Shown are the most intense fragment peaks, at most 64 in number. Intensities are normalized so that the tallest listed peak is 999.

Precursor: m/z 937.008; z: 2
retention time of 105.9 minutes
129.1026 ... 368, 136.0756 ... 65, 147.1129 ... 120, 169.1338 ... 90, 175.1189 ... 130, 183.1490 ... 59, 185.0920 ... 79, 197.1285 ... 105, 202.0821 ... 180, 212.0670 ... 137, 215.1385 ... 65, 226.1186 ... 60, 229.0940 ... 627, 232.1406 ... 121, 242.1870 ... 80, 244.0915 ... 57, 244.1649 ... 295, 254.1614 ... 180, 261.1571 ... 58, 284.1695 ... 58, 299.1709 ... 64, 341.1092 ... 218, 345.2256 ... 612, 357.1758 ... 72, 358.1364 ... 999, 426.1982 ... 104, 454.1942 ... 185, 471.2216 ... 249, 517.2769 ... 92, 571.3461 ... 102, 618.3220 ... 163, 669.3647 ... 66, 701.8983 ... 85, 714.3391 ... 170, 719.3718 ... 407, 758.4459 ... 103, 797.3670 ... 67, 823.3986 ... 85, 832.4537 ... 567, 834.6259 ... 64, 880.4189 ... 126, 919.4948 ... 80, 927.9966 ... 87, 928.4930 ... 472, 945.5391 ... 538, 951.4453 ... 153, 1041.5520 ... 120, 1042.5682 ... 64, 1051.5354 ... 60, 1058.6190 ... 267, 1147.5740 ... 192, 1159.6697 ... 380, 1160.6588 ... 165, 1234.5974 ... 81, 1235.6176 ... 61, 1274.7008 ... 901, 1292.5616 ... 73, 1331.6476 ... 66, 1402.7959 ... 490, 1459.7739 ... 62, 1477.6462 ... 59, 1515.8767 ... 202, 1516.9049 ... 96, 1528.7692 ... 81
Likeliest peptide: NNELKDTLILTTGDIGR
Estimated probability: 99%
Modifications: none
Molecular formula: C79H137N23O29
Calculated monoisotopic mass: 1871.9953 Da
Matched intensity: 71%
Bond coverage: 14 of 16
From protein: Serine/threonine-protein kinase ATR (Atr, Q9JKK8)
Location: 862-878
Protein's organism: Mus musculus
Measured neutral mass: 1872.001 Da
Order not fixed by the main ion series: G13-D14
Peak identities:
129.1026 ... 368 n/a, 136.0756 ... 65 n/a, 147.1129 ... 120 n/a, 169.1338 ... 90 n/a, 175.1189 ... 130 y1, 183.1490 ... 59 n/a, 185.0920 ... 79 n/a, 197.1285 ... 105 TL-H2O internal, 202.0821 ... 180 n/a, 212.0670 ... 137 b2-NH3, 215.1385 ... 65 TL internal, 226.1186 ... 60 n/a, 229.0940 ... 627 b2, 232.1406 ... 121 y2, 242.1870 ... 80 LK internal, 244.0915 ... 57 NE internal, 244.1649 ... 295 n/a, 254.1614 ... 180 n/a, 261.1571 ... 58 n/a, 284.1695 ... 58 n/a, 299.1709 ... 64 n/a, 341.1092 ... 218 b3-NH3, 345.2256 ... 612 y3, 357.1758 ... 72 NEL internal, 358.1364 ... 999 b3, 426.1982 ... 104 n/a, 454.1942 ... 185 b4-NH3, 471.2216 ... 249 b4, 517.2769 ... 92 y5, 571.3461 ... 102 n/a, 618.3220 ... 163 y6, 669.3647 ... 66 n/a, 701.8983 ... 85 y13(2+), 714.3391 ... 170 b6, 719.3718 ... 407 y7, 758.4459 ... 103 y14(2+), 797.3670 ... 67 n/a, 823.3986 ... 85 n/a, 832.4537 ... 567 y8, 834.6259 ... 64 n/a, 880.4189 ... 126 n/a, 919.4948 ... 80 n/a, 927.9966 ... 87 p-H2O(2+), 928.4930 ... 472 p-NH3(2+), 945.5391 ... 538 y9, 951.4453 ... 153 n/a, 1041.5520 ... 120 b9, 1042.5682 ... 64 n/a, 1051.5354 ... 60 n/a, 1058.6190 ... 267 y10, 1147.5740 ... 192 n/a, 1159.6697 ... 380 y11, 1160.6588 ... 165 n/a, 1234.5974 ... 81 n/a, 1235.6176 ... 61 n/a, 1274.7008 ... 901 y12, 1292.5616 ... 73 n/a, 1331.6476 ... 66 n/a, 1402.7959 ... 490 y13, 1459.7739 ... 62 n/a, 1477.6462 ... 59 n/a, 1515.8767 ... 202 y14, 1516.9049 ... 96 n/a, 1528.7692 ... 81 b14

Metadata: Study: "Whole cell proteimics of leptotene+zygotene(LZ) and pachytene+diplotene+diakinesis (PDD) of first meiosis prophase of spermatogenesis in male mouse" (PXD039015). The sample was taken from Mus musculus. The study asks how L-2-hydroxyglutarate made by the testis-specific lactate dehydrogenase C affects centromeres and heterochromatin during male meiosis. This dataset compares whole-cell proteomes of FACS-sorted leptotene/zygotene cells with pachytene/diplotene/diakinesis germ cells from reporter mouse testes, with five to six replicates per stage. Digestion: trypsin. Spectra from Q Exactive Plus, fragmentation method HCD.